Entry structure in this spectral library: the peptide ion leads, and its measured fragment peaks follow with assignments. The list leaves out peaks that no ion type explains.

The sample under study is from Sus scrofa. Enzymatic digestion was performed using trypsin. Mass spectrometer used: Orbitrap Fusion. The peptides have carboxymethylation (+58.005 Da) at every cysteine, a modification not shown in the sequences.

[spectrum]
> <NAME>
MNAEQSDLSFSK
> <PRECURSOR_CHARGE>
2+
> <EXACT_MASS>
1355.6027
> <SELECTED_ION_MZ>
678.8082
"mz","relative abundance","Annotation"
"129.102","33","y1-H2O"
"147.113","16","y1"
"229.065","19","b2-NH3"
"234.145","19","y2"
"246.091","93","b2"
"317.128","48","b3"
"381.214","20","y3"
"446.172","26","b4"
"468.249","42","y4"
"581.331","22","y5"
"696.354","17","y6"
"783.390","90","y7"
"894.426","51","y8-NH3"
"911.449","94","y8"
"1022.486","16","y9-H2O"
"1040.489","73","y9"
"1111.529","100","y10"
"1225.570","24","y11"
Conf.: 0.99

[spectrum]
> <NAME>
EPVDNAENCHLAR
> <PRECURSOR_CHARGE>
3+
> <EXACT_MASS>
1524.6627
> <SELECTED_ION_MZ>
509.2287
"mz","relative abundance","Annotation"
"175.119","17","y1"
"209.092","62","b2-H2O"
"215.103","13","int. VD"
"230.077","20","int. DN"
"246.156","29","y2"
"301.115","11","int. DNA"
"359.241","25","y3"
"386.183","22","y6(2+)"
"423.189","11","b4-H2O"
"441.699","26","y7-H2O(2+)"
"450.705","27","y7(2+)"
"466.215","17","y12(3+)"
"486.223","69","y8(2+)"
"496.300","28","y4"
"534.733","20","y9-NH3(2+)"
"543.245","47","y9(2+)"
"591.753","14","y10-H2O(2+)"
"592.247","61","y10-NH3(2+)"
"600.758","100","y10(2+)"
"641.781","20","y11-NH3(2+)"
"650.292","31","y11(2+)"
"657.315","30","y5"
"771.357","67","y6"
"882.388","9","y7-H2O"
"900.400","47","y7"
"971.436","21","y8"
Conf.: 0.99

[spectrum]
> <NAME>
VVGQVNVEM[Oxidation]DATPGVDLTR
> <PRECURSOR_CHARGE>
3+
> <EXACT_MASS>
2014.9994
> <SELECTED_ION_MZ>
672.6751
"mz","relative abundance","Annotation"
"171.148","13","a2"
"175.118","6","y1"
"199.143","7","b2"
"379.214","48","y7(2+)"
"384.224","8","b4"
"389.250","5","y3"
"392.112","6","int. EM[Oxidation]D"
"483.292","8","b5"
"504.279","9","y4"
"587.284","10","y11-H2O(2+)"
"597.337","6","b6"
"603.350","5","y5"
"652.306","19","y12-NH3(2+)"
"660.370","17","y6"
"696.405","9","b7"
"757.422","100","y7"
"825.434","10","b8"
"858.470","17","y8"
"1087.509","8","b10"
Conf.: 0.99

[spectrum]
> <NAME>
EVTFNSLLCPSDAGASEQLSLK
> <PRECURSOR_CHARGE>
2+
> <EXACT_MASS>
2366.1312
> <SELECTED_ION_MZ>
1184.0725
"mz","relative abundance","Annotation"
"312.155","5","b3-H2O"
"347.229","10","y3"
"363.167","7","int. TFN"
"459.222","6","b4-H2O"
"573.273","5","b5-H2O"
"588.371","6","y5"
"660.302","9","b6-H2O"
"678.311","6","b6"
"773.383","9","b7-H2O"
"774.373","7","b7-NH3"
"791.393","6","b7"
"804.453","6","y7"
"875.493","5","y8"
"887.453","8","b8-NH3"
"932.505","12","y9"
"1003.543","16","y10"
"1065.491","6","b9"
"1118.580","8","y11"
"1302.654","100","y13"
"1445.672","6","y14-H2O"
"1463.669","64","y14"
"1576.748","32","y15"
"1689.822","6","y16"
"1776.865","6","y17"
Conf.: 0.99